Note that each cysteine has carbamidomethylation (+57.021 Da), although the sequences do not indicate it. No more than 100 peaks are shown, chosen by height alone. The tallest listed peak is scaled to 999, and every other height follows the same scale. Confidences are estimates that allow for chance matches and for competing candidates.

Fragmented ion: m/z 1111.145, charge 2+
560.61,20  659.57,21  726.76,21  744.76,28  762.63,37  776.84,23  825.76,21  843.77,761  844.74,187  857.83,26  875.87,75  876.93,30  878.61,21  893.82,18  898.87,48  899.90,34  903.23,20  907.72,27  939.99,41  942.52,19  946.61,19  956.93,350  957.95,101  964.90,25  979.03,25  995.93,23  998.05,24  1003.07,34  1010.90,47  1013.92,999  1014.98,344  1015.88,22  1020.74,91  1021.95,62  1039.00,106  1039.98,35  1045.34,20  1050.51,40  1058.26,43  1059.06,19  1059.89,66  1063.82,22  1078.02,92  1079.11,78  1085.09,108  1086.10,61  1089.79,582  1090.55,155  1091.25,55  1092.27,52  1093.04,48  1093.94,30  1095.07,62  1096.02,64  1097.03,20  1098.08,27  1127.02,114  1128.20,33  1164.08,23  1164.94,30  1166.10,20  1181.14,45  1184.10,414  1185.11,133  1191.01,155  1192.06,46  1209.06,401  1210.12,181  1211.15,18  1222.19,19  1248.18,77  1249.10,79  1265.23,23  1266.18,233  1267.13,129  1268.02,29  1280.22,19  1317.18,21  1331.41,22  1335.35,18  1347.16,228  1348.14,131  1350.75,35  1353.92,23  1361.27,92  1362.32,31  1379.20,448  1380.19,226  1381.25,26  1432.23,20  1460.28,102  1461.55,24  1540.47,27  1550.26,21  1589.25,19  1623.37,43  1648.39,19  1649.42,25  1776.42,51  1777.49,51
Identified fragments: 843.77 -> y8 | 956.93 -> y9 +L | 1013.92 -> y10 +G | 1127.02 -> y11 +I | 1184.10 -> y12 +G | 1347.16 -> y13 +Y | 1460.28 -> y14 +I | 1623.37 -> y15 +Y | 875.87 -> b8 | 1039.00 -> b9 +Y | 1096.02 -> b10 +G | 1209.06 -> b11 +I | 1266.18 -> b12 +G | 1379.20 -> b13 +L | 1648.39 -> b16 +PTA | 1776.42 -> b17 +Q | 825.76 -> y8-H2O | 939.99 -> y9-NH3 | 995.93 -> y10-H2O | 744.76 -> b7-H2O | 857.83 -> b8-H2O | 1078.02 -> b10-H2O | 1191.01 -> b11-H2O | 1361.27 -> b13-H2O | 1010.90 -> a9 | 844.74 -> y8 isotope | 876.93 -> b8 isotope | 957.95 -> y9 isotope | 1014.98 -> y10 isotope | 1039.98 -> b9 isotope | 1079.11 -> b10-H2O isotope | 1097.03 -> b10 isotope | 1128.20 -> y11 isotope | 1185.11 -> y12 isotope | 1192.06 -> b11-H2O isotope | 1210.12 -> b11 isotope | 1267.13 -> b12 isotope | 1348.14 -> y13 isotope | 1362.32 -> b13-H2O isotope | 1380.19 -> b13 isotope | 1777.49 -> b17 isotope
Best hit: VVVSLTYIYGIGLPTAQSVLK (confidence 99%)
Modified residues: none
Bonds covered: 10 of 20
Measured neutral mass: 2220.275 Da

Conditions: Species in the dataset: Mycoplasmoides genitalium G37 and Mycoplasma mycoides subsp. capri str. GM12. The study tests whether the surface protein hexosylation system, which uses hexoses cleaved from exogenous oligosaccharides, is conserved in minimal-genome mycoplasmas, including the synthetic minimal bacterium JCVI-Syn3A. Membrane-enriched proteins were digested and analysed by LC-MS/MS to find hexosylated peptides and sites. For digestion, trypsin was used. The spectra were recorded on LTQ Orbitrap Velos Pro. Expect fragment mass errors of up to 0.5 m/z.